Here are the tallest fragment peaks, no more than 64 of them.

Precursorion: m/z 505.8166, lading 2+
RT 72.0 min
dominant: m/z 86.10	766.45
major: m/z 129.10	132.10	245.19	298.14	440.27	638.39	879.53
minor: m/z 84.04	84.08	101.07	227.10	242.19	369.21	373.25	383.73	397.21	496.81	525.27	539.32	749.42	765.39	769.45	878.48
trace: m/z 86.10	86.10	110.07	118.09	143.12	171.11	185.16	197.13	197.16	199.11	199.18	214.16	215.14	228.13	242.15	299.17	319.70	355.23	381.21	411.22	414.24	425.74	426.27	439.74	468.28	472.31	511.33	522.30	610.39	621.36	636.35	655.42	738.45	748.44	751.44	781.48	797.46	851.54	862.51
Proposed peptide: KLPEAVQLI (prob. 0.99)
Modified residues: none | Chemical formula: C47H83N11O13 | Monoisotopic mass: 1009.6172 Da | Error: +1.4 ppm | Share of listed intensity explained: 86% | Backbone bonds with an ion: 6 of 8 | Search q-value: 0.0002 | Protein: Gamma-soluble NSF attachment protein (NAPG, Q99747) | Residues: 90-98 | Species: Homo sapiens | Order not fixed by the main ion series: K1-L2, P3-E4
Fragment matches: 132.10 y1 | 245.19 y2 | 373.25 y3 | 472.31 y4 | 769.45 y7 | 242.19 b2 | 468.28 b4 | 539.32 b5 | 638.39 b6 | 319.70 b6^2+ | 766.45 b7 | 383.73 b7^2+ | 879.53 b8 | 440.27 b8^2+ | 355.23 y3-18 | 751.44 y7-18 | 522.30 b5-17 | 621.36 b6-17 | 748.44 b7-18 | 749.42 b7-17 | 862.51 b8-17 | 511.33 a5 | 610.39 a6 | 738.45 a7 | 851.54 a8 | 496.81 parent-18^2+ | 143.12 internal AV-28 | 171.11 internal AV | 199.11 internal PE-28 | 214.16 internal QL-28 | 227.10 internal PE | 228.13 internal VQ | 242.15 internal QL | 298.14 internal PEA | 299.17 internal AVQ | 397.21 internal PEAV | 411.22 internal LPEA | 525.27 internal PEAVQ | 84.04 imm. E-18 | 84.08 imm. K-17 | 86.10 imm. L/I | 101.07 imm. Q

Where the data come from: Species sampled: Homo sapiens. Measurement was carried out with no protease digestion. The peptide ions were fragmented by HCD; the mass spectrometer was Orbitrap Fusion.